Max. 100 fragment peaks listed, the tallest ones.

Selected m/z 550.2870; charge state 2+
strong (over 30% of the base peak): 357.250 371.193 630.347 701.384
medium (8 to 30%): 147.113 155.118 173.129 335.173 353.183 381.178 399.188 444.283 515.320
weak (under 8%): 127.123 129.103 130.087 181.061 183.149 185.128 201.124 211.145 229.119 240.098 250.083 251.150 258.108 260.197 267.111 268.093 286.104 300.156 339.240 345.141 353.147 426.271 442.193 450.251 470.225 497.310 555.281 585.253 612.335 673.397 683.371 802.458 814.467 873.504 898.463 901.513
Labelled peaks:
ion	m/z
y1 +K	147.113
y2 +I	260.197
y3 +P	357.250
y4 +S	444.283
y5 +A	515.320
y6 +D	630.347
y7 +A	701.384
y8 +I	814.467
b3 +(pyro)-QSS	286.104
b4 +I	399.188
b5 +A	470.225
b6 +D	585.253
y1-18	129.103
y1-17	130.087
y3-18	339.240
y4-18	426.271
y5-18	497.310
y6-18	612.335
y7-18	683.371
b2-18	181.061
b3-18	268.093
b4-18	381.178
a3	258.108
a4	371.193
int SI-28	173.129
int PI-28	183.149
int IA	185.128
int SI	201.124
int PI	211.145
int IAD	300.156
int ADAS	345.141
Likeliest peptide: (pyro)-QSSIADASPIK [almost certain]
Modified residues: cyclisation to pyroglutamate on the N-terminus
Formula: C47H78N12O18
Calculated mass: 1098.5557 Da
Bond coverage: 8 of 10
Protein match: B-cell CLL/lymphoma 7 protein family member A (BCL7A, Q4VC05)
Protein positions: 96-106
Organism: Homo sapiens
Observed mass: 1098.559 Da
Residues the ladder does not order: Q1-S3

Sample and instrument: Material from Homo sapiens was analysed. Which fragmentation method? HCD.